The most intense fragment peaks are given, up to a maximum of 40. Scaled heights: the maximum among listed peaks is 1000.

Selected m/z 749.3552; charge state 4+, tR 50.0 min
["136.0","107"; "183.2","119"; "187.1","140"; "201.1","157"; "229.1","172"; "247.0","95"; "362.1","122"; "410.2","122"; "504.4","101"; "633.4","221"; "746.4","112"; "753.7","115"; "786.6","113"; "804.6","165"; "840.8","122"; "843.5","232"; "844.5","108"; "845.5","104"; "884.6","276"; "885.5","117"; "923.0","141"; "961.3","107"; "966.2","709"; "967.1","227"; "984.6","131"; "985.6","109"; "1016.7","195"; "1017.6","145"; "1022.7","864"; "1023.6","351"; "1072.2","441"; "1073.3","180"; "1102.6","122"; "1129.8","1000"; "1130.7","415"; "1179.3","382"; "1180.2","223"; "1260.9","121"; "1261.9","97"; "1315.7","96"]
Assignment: LDMDYVDVLYC(cam)HRPDASTPIEETVR, probability 0.99
Chemical formula: C129H200N34O44S2 | Share of listed intensity explained: 66% | Bonds covered: 15 of 24 | Protein match: Probable voltage-gated potassium channel subunit beta (KAB1, O23016) | Protein positions: 111-135 | Protein's organism: Arabidopsis thaliana | Measured neutral mass: 2993.392 Da
Peak assignments:
ion	m/z
y4	504.4
y5	633.4
y6	746.4
y7	843.5
y10	1102.6
y14²⁺	804.6
y15²⁺	884.6
y16²⁺	966.2
y17²⁺	1022.7
y18²⁺	1072.2
y19²⁺	1129.8
y20²⁺	1179.3
y20³⁺	786.6
y21²⁺	1260.9
y23³⁺	923.0
y24³⁺	961.3
b2	229.1
a2	201.1
y19³⁺ or b12-H2O²⁺	753.7
b13²⁺ or y21³⁺	840.8
immonium Y	136.0
y7 M+1	844.5

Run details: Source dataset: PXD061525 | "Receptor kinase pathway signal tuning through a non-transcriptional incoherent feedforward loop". The sample material stems from Arabidopsis thaliana. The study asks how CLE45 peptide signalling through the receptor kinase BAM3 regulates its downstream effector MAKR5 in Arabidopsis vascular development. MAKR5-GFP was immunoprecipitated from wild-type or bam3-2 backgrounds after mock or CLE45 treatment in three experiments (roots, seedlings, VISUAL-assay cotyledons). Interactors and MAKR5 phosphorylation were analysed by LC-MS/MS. Sample conditions: treatment: CLE45 peptide; material: roots; dose: 20 nM; time: 3 h treatment; extract: anti-GFP immunoprecipitate, gel lane 15-250 kDa. The proteins were cleaved with trypsin. Instrument | Orbitrap Fusion. Low-resolution MS/MS; allow 0.5 m/z on fragment masses.